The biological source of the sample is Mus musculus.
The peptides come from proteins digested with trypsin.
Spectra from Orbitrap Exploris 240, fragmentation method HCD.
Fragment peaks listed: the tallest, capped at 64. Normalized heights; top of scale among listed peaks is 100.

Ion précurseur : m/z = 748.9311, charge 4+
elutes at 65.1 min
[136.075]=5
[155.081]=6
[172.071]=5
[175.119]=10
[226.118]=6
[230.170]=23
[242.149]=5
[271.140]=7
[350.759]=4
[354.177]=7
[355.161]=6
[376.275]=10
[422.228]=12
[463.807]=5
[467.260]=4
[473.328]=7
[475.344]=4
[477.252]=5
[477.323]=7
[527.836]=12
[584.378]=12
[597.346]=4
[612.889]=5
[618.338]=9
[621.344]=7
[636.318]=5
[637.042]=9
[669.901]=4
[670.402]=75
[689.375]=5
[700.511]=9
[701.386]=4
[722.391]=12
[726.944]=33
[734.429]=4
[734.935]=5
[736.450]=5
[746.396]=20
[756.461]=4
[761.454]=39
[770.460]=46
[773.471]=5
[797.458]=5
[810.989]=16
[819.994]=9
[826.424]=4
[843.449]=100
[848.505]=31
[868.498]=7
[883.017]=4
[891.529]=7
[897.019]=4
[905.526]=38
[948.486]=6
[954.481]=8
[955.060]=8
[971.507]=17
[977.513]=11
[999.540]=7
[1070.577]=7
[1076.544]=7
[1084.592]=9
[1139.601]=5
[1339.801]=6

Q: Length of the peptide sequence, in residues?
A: It contains 25 residues.

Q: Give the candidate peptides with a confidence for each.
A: [TMT6plex]-LK[TMT6plex]PEQLGDISVGNVLQPGAGAIMAR
Est. probability: 0.99

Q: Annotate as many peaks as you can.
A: {"PG internal": 155.081, "GN internal": 172.071, "y1": 175.119, "QP internal": 226.118, "whole tag": 230.170, "QL internal": 242.149, "VGN internal": 271.140, "b2^2": 350.759, "QPGA internal": 354.177, "PEQ internal": 355.161, "y9^2": 422.228, "b4^2": 463.807, "PGAGAI internal": 467.260, "b5^2": 527.836, "b6^2": 584.378, "b7^2": 612.889, "y6": 618.338, "b8^2": 670.402, "y7": 689.375, "b2": 700.511, "b9^2": 726.944, "y8": 746.396, "b10-H2O^2": 761.454, "b10^2": 770.460, "b11-H2O^2": 810.989, "b11^2": 819.994, "y9-NH3": 826.424, "y9": 843.449, "b12^2": 848.505, "b13-NH3^2": 897.019, "b13^2": 905.526, "y10-NH3": 954.481, "b14^2": 955.060, "y10": 971.507, "y11": 1084.592, "b8": 1339.801}

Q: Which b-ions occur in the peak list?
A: b2, b4, b5, b6, b7, b8, b9, b10, b11, b12, b13 and b14.

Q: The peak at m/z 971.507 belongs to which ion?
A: The annotation at m/z 971.507 is y10, which stands for the last 10 residues (QPGAGAIMAR), charge 1+.

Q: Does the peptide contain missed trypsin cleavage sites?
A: None present.

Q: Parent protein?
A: 3-ketoacyl-CoA thiolase B, peroxisomal (Acaa1b, Q8VCH0), residues 78 to 102.